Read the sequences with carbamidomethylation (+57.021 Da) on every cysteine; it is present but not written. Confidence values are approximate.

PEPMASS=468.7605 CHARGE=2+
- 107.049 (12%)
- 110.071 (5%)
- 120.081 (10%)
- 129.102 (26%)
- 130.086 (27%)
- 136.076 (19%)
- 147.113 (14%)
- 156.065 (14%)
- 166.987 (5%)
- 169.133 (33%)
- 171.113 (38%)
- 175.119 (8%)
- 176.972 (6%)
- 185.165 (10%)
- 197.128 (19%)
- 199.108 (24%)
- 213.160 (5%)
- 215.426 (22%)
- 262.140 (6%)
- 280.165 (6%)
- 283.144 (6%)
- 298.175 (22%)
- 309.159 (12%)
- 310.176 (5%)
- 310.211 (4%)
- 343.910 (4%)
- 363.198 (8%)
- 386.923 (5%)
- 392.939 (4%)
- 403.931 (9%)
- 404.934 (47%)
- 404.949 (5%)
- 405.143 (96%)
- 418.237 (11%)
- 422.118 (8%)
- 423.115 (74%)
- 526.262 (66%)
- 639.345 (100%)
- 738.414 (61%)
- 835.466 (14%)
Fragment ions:
175.119	y1 +R
363.198	y3 +TS
526.262	y4 +Y
639.345	y5 +I
738.414	y6 +V
835.466	y7 +P
418.237	y7^2+
199.108	b2 +TP
298.175	b3 +V
280.165	b3-H2O
171.113	a2
169.133	int PV-CO
185.165	int VI-CO
197.128	int PV
213.160	int VI
310.211	int PVI
136.076	immonium Y
Hits:
* TPVIYTSR [99%]
Mods: none | Formula: C42H69N11O13 | Precursor mass error: -1.3 ppm | Intensity explained: 51% | Bonds covered: 6 of 7 | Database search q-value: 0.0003 | Protein match: Slr1342 protein (slr1342, P74079) | Position in protein: 328-335

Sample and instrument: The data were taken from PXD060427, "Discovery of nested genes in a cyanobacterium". Sample organism: Synechocystis sp. PCC 6803. Experimental condition: strain: PCC 6803; material: cells; genotype: wild type with plasmid pVZ322S expressing Slr1079-3xFLAG; treatment: bait: Slr1079-3xFLAG; time: 24 h after rhamnose induction; medium: CD medium (high-density cultivation); extract: anti-FLAG co-immunoprecipitation eluate. The digest was prepared with trypsin. Run on Q Exactive HF. Multiply charged fragments may be listed at their singly charged m/z, since the data were charge-deconvoluted.